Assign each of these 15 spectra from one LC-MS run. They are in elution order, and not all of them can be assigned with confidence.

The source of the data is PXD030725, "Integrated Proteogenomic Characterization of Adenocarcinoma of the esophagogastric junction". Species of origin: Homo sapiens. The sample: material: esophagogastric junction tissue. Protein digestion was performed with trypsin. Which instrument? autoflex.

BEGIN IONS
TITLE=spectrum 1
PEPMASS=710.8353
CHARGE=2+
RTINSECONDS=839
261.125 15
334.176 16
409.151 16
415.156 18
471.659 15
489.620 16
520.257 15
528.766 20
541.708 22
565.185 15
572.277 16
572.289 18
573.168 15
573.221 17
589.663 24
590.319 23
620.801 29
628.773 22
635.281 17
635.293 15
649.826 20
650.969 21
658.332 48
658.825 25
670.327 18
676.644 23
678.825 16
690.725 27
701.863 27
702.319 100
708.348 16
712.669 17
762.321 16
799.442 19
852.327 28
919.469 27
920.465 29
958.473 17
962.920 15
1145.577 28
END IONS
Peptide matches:
- YNSHSLENESIK | high, 90%
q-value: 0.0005
Protein match: Myotubularin (MTM1, Q13496)
Position in protein: 9-20
Taxon: Homo sapiens
Residues whose order the peaks leave open: Y1-N2, S5-L6, N8-K12
Matched peaks:
- y9-NH3++, 520.257
- y9++, 528.766
- y10++, 572.289
- y5+, 590.319
- y11-NH3++, 620.801
- b11-H2O++, 628.773
- b6+, 702.319
- y8+, 919.469
- y8+ 13C, 920.465

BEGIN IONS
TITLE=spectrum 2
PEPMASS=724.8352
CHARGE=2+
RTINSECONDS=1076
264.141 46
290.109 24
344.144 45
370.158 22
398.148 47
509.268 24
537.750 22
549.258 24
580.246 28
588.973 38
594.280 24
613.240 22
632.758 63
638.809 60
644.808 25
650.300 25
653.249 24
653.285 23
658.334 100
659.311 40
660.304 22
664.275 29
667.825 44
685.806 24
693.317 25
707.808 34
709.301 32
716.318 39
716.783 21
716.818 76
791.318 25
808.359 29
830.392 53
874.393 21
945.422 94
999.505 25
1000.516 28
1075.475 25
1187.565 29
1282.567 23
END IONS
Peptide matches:
- DGYNNNIHC(+57.02)LTK | high, 90%
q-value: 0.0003
Protein match: Nck-associated protein 1-like (NCKAP1L, P55160)
Position in protein: 1024-1035
Taxon: Homo sapiens
Residues whose order the peaks leave open: D1-G2, Y3-N4, N5-I7, H8-K12
Matched peaks:
- y10++, 638.809
- y5+, 658.334
- precursor-NH3++, 716.318
- b7+, 791.318
- y8+, 999.505
- y8+ 13C, 1000.516

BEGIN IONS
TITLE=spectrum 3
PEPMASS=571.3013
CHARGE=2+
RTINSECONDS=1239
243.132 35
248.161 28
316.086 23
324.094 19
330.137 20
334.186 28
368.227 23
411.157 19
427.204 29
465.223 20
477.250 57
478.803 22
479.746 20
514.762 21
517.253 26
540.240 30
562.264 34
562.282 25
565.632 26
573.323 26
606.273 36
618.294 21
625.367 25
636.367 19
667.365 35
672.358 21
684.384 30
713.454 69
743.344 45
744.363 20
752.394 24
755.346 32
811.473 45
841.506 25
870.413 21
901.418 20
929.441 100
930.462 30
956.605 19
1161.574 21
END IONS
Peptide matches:
- LVSVHESGWK | very high, 99%
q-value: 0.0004
Residues whose order the peaks leave open: S3-V4, H5-E6, G8-K10
Matched peaks:
- y8++, 465.223
- y4+, 477.250
- y9++, 514.762
- y6+, 743.344
- b7+, 752.394
- y8+, 929.441

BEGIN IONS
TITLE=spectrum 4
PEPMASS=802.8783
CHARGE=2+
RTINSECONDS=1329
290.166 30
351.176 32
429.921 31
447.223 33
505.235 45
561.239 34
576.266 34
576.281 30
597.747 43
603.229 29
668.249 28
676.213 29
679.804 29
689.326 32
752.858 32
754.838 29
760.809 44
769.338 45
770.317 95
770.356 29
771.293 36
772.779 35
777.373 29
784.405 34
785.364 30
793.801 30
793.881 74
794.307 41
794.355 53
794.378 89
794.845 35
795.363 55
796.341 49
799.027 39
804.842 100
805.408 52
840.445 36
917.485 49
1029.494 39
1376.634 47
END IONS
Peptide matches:
- TQGTEGDLNLEQGSR | low, 60%
- none of these | low, 40%
Matched peaks:
- y4+, 447.223
- y5+, 576.281
- y13-NH3++, 679.804
- precursor-H2O++, 793.881
- precursor-NH3++, 794.355
- precursor-H2O++ 13C, 794.378
- b10+, 1029.494

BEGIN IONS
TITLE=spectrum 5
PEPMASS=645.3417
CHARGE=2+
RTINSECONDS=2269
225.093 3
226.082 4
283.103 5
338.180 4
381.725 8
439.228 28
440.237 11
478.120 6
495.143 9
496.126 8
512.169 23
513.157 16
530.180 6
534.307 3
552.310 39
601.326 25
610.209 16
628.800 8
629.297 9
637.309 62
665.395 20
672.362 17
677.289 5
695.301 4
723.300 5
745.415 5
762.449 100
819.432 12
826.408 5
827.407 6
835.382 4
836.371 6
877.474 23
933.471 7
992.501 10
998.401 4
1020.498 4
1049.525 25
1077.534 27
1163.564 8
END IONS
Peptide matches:
- VIGSNFAPTVER | very high, 99%
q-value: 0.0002
Protein match: Gamma-tubulin complex component 3 (TUBGCP3, Q96CW5)
Position in protein: 38-49
Taxon: Homo sapiens
Residues whose order the peaks leave open: V1-I2, P8-R12
Matched peaks:
- y5+, 601.326
- y6+, 672.362
- y7+, 819.432
- y8+, 933.471
- y9+, 1020.498
- y10+, 1077.534

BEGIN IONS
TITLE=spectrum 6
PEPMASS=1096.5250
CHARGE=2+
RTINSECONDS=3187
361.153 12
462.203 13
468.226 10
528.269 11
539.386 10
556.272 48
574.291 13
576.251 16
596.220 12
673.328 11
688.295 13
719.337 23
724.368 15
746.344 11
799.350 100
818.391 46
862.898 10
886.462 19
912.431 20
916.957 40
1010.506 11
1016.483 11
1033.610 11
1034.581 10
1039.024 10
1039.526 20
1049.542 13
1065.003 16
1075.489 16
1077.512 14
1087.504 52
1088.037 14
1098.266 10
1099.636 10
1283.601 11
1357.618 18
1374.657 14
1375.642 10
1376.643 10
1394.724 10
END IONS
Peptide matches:
- GSSGAPVYVDLAYIPNHC(+57.02)SGK | high, 90%
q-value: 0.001
Protein match: Microtubule-associated protein 1A (MAP1A, P78559)
Position in protein: 2685-2705
Taxon: Homo sapiens
Residues whose order the peaks leave open: G1-A5, P6-V7, D10-A12, P15-K21
Matched peaks:
- b7+, 556.272
- internal PNHC(+57.02)S, 596.220
- b8+, 719.337
- y7+, 799.350
- b9+, 818.391
- y8+, 912.431
- y16++, 916.957
- y9+, 1075.489
- precursor-H2O++, 1087.504
- y12-NH3+, 1357.618
- y12+, 1374.657

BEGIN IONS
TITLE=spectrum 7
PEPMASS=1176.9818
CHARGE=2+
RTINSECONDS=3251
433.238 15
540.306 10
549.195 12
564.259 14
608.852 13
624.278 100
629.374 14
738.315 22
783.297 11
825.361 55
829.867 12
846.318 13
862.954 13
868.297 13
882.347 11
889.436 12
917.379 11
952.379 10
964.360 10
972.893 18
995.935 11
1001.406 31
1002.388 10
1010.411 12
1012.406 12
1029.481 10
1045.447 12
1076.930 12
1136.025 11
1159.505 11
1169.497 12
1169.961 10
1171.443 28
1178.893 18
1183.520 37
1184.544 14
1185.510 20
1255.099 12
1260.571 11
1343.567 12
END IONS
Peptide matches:
- GFFGPDC(+57.02)TQC(+57.02)PGGFSNPC(+57.02)YGK | high, 90%
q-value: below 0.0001
Protein match: Stabilin-1 (STAB1, Q9NY15)
Position in protein: 723-743
Taxon: Homo sapiens
Residues whose order the peaks leave open: G1-F3, P5-T8, P11-F14, P17-K21
Matched peaks:
- y5+, 624.278
- y6+, 738.315
- y7+, 825.361
- b8+, 882.347
- y17++, 972.893
- y18++, 1001.406
- b9+, 1010.411
- y9-NH3+, 1012.406
- y11+, 1183.520
- y12+, 1343.567

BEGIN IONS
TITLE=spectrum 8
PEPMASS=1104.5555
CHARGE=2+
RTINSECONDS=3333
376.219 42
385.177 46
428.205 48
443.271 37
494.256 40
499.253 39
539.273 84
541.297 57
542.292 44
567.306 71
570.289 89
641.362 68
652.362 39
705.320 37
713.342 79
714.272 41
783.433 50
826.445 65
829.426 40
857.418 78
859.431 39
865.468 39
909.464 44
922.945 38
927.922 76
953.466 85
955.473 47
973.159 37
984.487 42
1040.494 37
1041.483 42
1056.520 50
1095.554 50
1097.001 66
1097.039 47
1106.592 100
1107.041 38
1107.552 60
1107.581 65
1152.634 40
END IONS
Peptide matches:
- IQAEQVDAVTLSGEDIYTAGK | high, 90%
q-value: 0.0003
Protein match: Melanotransferrin (MELTF, P08582)
Position in protein: 410-430
Taxon: Homo sapiens
Residues whose order the peaks leave open: I1-Q5, V6-L11, G13-D15, T18-K21
Matched peaks:
- y4+, 376.219
- y5+, 539.273
- a5+, 542.292
- b5+, 570.289
- y6+, 652.362
- y9+, 953.466
- y10+, 1040.494
- precursor-H2O++, 1095.554

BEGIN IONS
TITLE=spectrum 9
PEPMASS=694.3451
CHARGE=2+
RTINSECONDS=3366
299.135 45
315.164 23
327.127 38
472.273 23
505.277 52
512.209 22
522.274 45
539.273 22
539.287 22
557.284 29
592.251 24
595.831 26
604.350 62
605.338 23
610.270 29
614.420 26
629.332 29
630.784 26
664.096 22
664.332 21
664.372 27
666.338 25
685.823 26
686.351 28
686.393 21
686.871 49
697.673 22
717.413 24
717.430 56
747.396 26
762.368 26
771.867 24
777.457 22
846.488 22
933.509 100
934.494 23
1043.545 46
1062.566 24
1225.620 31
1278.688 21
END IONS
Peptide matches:
- YYQTDLVNIMK | high, 90%
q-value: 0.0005
Protein match: F-BAR and double SH3 domains protein 2 (FCHSD2, O94868)
Position in protein: 225-235
Taxon: Homo sapiens
Residues whose order the peaks leave open: Y1-Q3, T4-D5, N8-K11
Matched peaks:
- a2+, 299.135
- y4+, 505.277
- y9-H2O++, 522.274
- y5+, 604.350
- precursor-NH3++, 685.823
- y6+, 717.430
- y8+, 933.509
- y9-H2O+, 1043.545

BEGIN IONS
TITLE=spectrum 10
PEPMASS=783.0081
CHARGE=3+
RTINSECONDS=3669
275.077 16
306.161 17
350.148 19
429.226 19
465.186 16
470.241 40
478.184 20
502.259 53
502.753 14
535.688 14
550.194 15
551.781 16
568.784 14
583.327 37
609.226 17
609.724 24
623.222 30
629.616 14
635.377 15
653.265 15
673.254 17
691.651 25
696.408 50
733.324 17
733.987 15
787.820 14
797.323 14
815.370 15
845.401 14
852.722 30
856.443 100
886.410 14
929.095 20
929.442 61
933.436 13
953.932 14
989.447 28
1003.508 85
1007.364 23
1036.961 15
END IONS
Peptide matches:
- C(+57.02)NPAHADGDC(+57.02)FVFC(+57.02)ILTHGR | high, 90%
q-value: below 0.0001
Protein match: Caspase-10 (CASP10, Q92851)
Position in protein: 341-360
Taxon: Homo sapiens
Residues whose order the peaks leave open: C1-N2, P3-F11, T17-R20
Matched peaks:
- b2+, 275.077
- y4+, 470.241
- y8++, 502.259
- y9++, 551.781
- y5+, 583.327
- b11++, 623.222
- y18+++, 691.651
- y6+, 696.408
- y7+, 856.443
- y8+, 1003.508
- y18++, 1036.961

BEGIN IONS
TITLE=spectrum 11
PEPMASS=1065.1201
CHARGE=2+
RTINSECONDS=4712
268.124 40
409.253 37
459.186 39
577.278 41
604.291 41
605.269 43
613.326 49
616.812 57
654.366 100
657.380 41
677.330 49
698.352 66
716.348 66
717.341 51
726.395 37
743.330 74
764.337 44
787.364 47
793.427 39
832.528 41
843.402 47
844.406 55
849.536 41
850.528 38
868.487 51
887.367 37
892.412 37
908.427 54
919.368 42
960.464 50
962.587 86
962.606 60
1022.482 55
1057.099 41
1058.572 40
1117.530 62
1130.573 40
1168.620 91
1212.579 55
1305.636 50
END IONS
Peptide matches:
- VVSLLLSHLPLLQPGNTEAK | low, 60%
- none of these | low, 40%
Matched peaks:
- y7-H2O+, 698.352
- y7+, 716.348
- y8+, 844.406
- b8+, 849.536
- b9+, 962.606

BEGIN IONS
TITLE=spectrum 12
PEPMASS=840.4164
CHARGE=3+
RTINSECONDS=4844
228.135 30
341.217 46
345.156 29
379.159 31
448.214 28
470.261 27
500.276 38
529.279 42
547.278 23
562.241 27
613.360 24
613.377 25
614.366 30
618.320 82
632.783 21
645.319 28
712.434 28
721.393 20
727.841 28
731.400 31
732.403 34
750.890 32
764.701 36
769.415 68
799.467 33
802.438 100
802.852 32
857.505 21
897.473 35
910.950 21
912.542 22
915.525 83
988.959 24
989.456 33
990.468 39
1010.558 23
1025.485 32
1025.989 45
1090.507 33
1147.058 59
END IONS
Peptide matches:
- INLEAC(+57.02)SNEMVTFLQGELHVSK | high, 90%
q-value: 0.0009
Protein match: STE20-related kinase adapter protein alpha (STRADA, Q7RTN6)
Position in protein: 102-123
Taxon: Homo sapiens
Residues whose order the peaks leave open: I1-N2, A5-F13, G16-K22
Matched peaks:
- b2+, 228.135
- b3+, 341.217
- b4+, 470.261
- y20+++, 764.701
- y7+, 769.415
- y8+, 897.473
- y9+, 1010.558
- y18++, 1025.485
- y18++ 13C, 1025.989
Likely also present: C(+57.02)LAALTEC(+57.02)AASGDGNILALAVDASR [z=3] - b3+ 345.156, y4+ 448.214, b5+ 529.279, y5+ 547.278, y6+ 618.320, y7+ 731.400, y8+ 802.438, y9+ 915.525

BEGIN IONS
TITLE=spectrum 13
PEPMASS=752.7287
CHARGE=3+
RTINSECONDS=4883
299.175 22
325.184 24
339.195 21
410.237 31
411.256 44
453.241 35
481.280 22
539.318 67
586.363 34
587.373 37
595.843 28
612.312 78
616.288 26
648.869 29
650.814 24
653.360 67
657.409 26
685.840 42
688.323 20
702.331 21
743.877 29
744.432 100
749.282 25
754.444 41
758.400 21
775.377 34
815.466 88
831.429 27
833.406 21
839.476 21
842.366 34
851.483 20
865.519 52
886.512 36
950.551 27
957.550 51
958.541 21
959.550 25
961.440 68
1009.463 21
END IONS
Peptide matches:
- LVC(+57.02)PAAYGEPLQAAASALGAAVR | high, 90%
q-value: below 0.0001
Protein match: 40-kDa huntingtin-associated protein (F8A1, P23610)
Position in protein: 108-130
Taxon: Homo sapiens
Residues whose order the peaks leave open: L1-A6, G8-E9, P10-Q12, L18-R23
Matched peaks:
- internal PLQA, 410.237
- y6+, 586.363
- b6+, 612.312
- y7+, 657.409
- y8+, 744.432
- b7+, 775.377
- y9+, 815.466
- y10+, 886.512
- y11+, 957.550
- b9+, 961.440

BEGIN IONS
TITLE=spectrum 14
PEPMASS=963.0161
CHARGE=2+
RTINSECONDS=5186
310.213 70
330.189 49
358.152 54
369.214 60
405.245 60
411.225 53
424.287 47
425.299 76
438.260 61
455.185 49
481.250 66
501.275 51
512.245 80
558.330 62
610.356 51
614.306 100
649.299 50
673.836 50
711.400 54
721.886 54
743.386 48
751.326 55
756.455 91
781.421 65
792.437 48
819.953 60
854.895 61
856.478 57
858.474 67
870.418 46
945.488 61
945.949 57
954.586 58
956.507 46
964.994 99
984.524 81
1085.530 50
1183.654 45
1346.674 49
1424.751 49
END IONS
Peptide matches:
- KETAAEILFDEVLTFAK | high, 90%
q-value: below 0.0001
Protein match: Protein mono-ADP-ribosyltransferase PARP9 (PARP9, Q8IXQ6)
Position in protein: 439-455
Taxon: Homo sapiens
Residues whose order the peaks leave open: K1-A5, E6-I7, F9-V12, L13-K17
Matched peaks:
- b5+, 501.275
- b12++, 673.836
- b13-NH3++, 721.886
- b7+, 743.386
- b8+, 856.478
- b12+, 1346.674
- y12+, 1424.751

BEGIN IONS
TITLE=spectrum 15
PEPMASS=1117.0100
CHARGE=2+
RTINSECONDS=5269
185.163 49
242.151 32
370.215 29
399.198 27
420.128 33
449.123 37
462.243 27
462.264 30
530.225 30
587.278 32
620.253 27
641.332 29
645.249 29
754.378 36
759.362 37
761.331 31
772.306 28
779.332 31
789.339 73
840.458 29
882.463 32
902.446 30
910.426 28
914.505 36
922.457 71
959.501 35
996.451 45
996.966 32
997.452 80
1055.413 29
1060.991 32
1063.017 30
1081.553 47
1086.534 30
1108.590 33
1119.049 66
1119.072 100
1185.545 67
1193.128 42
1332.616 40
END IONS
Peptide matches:
- LQQC(+57.02)C(+57.02)VIFDFMDTLSDLK | high, 90%
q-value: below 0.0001
Protein match: Serine/threonine-protein phosphatase 2A 56 kDa regulatory subunit epsilon isoform (PPP2R5E, Q16537)
Position in protein: 67-84
Taxon: Homo sapiens
Residues whose order the peaks leave open: L1-Q2, C4-V6, I7-F10, M11-L14, S15-K18
Matched peaks:
- b2+, 242.151
- b3+, 370.215
- y4+, 462.264
- b6-NH3+, 772.306
- b6+, 789.339
- y8+, 922.457
- y16++, 996.451